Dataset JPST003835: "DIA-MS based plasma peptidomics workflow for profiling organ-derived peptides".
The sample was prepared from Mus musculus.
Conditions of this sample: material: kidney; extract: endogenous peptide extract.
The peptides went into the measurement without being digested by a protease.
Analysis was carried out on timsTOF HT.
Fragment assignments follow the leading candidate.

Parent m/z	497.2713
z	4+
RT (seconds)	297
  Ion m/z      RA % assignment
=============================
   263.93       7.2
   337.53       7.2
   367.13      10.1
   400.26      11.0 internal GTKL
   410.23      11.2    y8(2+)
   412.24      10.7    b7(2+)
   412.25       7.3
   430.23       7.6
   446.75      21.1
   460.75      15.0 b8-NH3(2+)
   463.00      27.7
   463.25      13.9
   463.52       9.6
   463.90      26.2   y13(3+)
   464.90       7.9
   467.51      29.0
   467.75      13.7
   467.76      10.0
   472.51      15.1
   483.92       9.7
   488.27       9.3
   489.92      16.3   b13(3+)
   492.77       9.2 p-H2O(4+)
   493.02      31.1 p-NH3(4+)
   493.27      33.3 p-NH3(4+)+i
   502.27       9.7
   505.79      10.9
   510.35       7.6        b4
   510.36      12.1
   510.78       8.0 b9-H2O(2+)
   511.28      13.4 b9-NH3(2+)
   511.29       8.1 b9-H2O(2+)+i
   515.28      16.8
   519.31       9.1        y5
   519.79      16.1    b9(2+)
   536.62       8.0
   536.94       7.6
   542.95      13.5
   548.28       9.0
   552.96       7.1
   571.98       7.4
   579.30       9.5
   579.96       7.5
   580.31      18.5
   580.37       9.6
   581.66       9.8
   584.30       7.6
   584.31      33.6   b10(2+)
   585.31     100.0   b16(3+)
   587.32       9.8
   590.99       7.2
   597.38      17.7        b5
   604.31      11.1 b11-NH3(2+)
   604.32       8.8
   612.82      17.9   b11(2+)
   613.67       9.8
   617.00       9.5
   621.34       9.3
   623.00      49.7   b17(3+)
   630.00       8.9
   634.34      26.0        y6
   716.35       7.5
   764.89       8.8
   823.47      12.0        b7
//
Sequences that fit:
1) PKRKSPENTEGKDGTKLT - confident, 99%
Modified residues: none
Elemental formula: C83H144N26O30
Monoisotopic mass: 1985.0542 Da
Explained intensity: 52%
Bond coverage: 10 of 17
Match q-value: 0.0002
Source protein: High mobility group nucleosome-binding domain-containing protein 3 (Hmgn3, Q9DCB1)
Position in protein: 2-19
Stretches of unproven order: P1-K4, P6-E7, N8-T9, G14-K16